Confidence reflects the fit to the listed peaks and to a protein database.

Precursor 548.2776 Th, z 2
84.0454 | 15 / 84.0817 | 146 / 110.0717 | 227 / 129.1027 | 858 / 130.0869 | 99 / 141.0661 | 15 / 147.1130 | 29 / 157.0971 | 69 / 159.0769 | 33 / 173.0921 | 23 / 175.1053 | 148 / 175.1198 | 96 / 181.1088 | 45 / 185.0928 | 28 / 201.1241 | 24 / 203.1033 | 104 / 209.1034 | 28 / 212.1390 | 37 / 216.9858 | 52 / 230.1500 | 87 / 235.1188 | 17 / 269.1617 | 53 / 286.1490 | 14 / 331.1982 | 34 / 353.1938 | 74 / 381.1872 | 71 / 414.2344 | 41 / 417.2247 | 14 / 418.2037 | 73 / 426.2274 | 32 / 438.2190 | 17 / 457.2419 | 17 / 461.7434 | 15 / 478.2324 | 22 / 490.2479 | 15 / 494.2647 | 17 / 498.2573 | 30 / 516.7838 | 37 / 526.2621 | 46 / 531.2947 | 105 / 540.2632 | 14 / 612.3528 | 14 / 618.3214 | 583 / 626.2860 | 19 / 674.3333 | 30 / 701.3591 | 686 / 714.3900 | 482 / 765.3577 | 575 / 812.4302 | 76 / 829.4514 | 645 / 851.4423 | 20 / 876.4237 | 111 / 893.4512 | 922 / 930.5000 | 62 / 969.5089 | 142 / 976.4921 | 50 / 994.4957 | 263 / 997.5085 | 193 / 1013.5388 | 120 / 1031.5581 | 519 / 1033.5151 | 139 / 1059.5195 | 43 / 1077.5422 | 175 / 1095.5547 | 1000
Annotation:
mz,ion
175.1198,y1 +R
418.2037,y3 +NE
531.2947,y4 +L
618.3214,y5 +S
765.3577,y6 +M(ox)
893.4512,y7 +K
994.4957,y8 +T
203.1033,b2 +TT
331.1982,b3 +K
478.2324,b4 +M(ox)
286.1490,y2-18
701.3591,y6-64
829.4514,y7-64
876.4237,y7-17
438.2190,y7-18^2
930.5000,y8-64
976.4921,y8-18
185.0928,b2-18
414.2344,b4-64
175.1053,a2
1095.5547,precursor
84.0454,immonium E-18
84.0817,immonium K-17
Sequence: TTKM(ox)SLNER (99%)
Elemental formula: C43H78N14O17S
Precursor mass error: +1.5 ppm
Intensity explained: 59%
Bond coverage: 7 of 8
Protein's organism: Homo sapiens
Precursor neutral mass: 1094.541 Da
Residues whose order the peaks leave open: N7-E8

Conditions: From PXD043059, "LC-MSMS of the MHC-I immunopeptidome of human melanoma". The sample comes from Homo sapiens. Recorded for this sample: extract: MHC class I immunoprecipitated peptides. Measurement was carried out with no protease digestion. Instrument for these spectra: orbitrap.